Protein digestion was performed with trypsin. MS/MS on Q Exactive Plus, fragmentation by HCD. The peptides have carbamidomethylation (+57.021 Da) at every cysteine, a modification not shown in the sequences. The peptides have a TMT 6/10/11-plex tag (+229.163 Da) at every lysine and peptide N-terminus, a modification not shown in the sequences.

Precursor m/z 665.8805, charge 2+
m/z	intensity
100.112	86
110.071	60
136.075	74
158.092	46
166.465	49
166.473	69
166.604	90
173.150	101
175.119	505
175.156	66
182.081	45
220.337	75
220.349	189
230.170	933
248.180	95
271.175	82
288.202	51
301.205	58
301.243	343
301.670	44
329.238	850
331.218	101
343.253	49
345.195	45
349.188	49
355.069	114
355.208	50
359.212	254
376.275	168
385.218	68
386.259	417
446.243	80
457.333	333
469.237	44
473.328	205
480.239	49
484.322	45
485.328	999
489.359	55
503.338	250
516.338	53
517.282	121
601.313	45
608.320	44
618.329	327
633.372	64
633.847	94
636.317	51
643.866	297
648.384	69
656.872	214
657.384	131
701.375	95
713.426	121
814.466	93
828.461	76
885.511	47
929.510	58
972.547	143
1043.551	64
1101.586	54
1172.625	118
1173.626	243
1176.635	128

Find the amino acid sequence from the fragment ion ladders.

The precursor appears at m/z 665.8805 with charge 2+; its neutral mass is 1329.746 Da.

From a start of water plus a proton (19.018), the y ions read from the C-terminal end:
y1 175.119: +156.101 = R
y2 288.202: +113.083 = L/I
y? 713.426: +425.224 = a gap, left open
y? 814.466: +101.040 = T
y? 885.511: +71.045 = A
y? 972.547: +87.036 = S
Spacing between the final y ion and MH+: 358.21 = E with the terminal +229.16

b ladder as read from the N-terminus, with a proton (1.007) as the base:
b1 359.212: +358.205 = E with the terminal +229.16
b2 446.243: +87.031 = S
b3 517.282: +71.039 = A
b4 618.329: +101.047 = T
b6 828.461: +210.132 = a gap consistent with L/I + P
b7 929.510: +101.049 = T
b8 1043.551: +114.041 = N
Whole peptide (MH+, less water) minus the last b ion: 269.19 = a gap consistent with L/I + R

Putting the steps together: ESAT<210.132>TNLR. This is not a full sequence. L stands for leucine or isoleucine, which have the same mass.

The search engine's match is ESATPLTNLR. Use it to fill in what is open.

210.132 Da is PL, whose residues add up to 210.137.
Whole peptide: calculated 1329.746 Da, measured 1329.746.

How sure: 0.99
What each peak is: 158.092 is y1-NH3, 175.119 is y1, 230.170 is intact tag, 271.175 is y2-NH3, 288.202 is y2, 331.218 is a1, 359.212 is b1, 385.218 is y3-NH3, 446.243 is b2, 517.282 is b3, 618.329 is b4, 656.872 is prec-H2O 2+, 713.426 is y6, 814.466 is y7, 828.461 is b6, 885.511 is y8, 929.510 is b7, 972.547 is y9, 1043.551 is b8